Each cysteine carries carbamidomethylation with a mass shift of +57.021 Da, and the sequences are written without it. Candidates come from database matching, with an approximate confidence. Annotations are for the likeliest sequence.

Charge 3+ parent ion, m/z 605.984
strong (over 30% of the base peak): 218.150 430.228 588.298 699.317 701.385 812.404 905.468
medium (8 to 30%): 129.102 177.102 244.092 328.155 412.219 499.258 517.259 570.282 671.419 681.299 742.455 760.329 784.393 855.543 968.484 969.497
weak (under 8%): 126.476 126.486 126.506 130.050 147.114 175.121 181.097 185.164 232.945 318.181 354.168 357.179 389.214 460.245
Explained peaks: 147.114 (y1 +K), 218.150 (y2 +A), 430.228 (y4 +PN[Deamidated]), 517.259 (y5 +S), 588.298 (y6 +A), 701.385 (y7 +I), 905.468 (y9 +GF), 328.155 (b3 +PTE), 570.282 (b5 +LE), 699.317 (b6 +E), 812.404 (b7 +L), 968.484 (b9 +VG), 129.102 (y1-H2O), 412.219 (y4-H2O), 499.258 (y5-H2O), 181.097 (b2-H2O), 681.299 (b6-H2O), 318.181 (int(GFI))
Candidate: PTELEELVGFIASPN[Deamidated]AK
Confidence in the match: 98%
Explained intensity: 77%
Backbone bonds with an ion: 12 of 16
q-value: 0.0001
Protein: Protein HGH1 homolog (SMACR_00897, A0A8S8ZRK9)
Measured neutral mass: 1814.930 Da

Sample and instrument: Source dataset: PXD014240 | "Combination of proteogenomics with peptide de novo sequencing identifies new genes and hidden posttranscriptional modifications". Source species: Sordaria macrospora. Sample conditions: strain: R19027 (wild type); genotype: wild type; genome: PRJNA391581; material: mycelium; time: 7 days; medium: BMM liquid medium; method: trypsin digestion, pH 8. The proteins had been digested by trypsin.